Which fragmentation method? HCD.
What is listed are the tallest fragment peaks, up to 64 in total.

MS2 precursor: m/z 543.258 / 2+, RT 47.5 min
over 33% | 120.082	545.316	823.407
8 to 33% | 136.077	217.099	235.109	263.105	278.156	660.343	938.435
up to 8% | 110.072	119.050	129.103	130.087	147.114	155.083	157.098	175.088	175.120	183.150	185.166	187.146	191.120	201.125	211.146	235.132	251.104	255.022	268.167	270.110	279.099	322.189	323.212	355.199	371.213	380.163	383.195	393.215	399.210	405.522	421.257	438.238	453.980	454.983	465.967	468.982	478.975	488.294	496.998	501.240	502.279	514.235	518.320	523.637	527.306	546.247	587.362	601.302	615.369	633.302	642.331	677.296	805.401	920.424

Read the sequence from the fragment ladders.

Neutral mass 1084.501 Da (precursor m/z 543.258, 2+).

From a start of water plus a proton (19.018), the y ions read from the C-terminal end:
y1 147.114: +128.096 = K
y2 278.156: +131.042 = M
y4 488.294: +210.138 = tentatively L/I + P, order unknown
y5 545.316: +57.022 = G
y6 660.343: +115.027 = D
y7 823.407: +163.064 = Y
y8 938.435: +115.028 = D
From the final y ion to the full peptide (MH+): 147.07 = F

Reading, N- to C-terminus: FDYDG<gap 210.138>MK (unresolved stretches are given as masses).

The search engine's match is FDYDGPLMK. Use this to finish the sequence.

Gap 210.138 -> PL (210.137)
Total: 1084.490 Da calculated, 1084.501 Da from the precursor.

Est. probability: 99%
Fragment ions: 120.082 = immonium F, 823.407 = y7, 545.316 = y5, 235.109 = a2, 938.435 = y8, 136.077 = immonium Y, 660.343 = y6, 263.105 = b2, 278.156 = y2, 129.103 = y1-18, 488.294 = y4, 147.114 = y1, 268.167 = int GPL, 251.104 = int DY-28, 130.087 = y1-17, 270.110 = int DGP, 920.424 = y8-18, 383.195 = int DGPL, 279.099 = int DY, 155.083 = int GP, 211.146 = int PL, 399.210 = int GPLM, 805.401 = y7-18, 642.331 = y6-18, 183.150 = int PL-28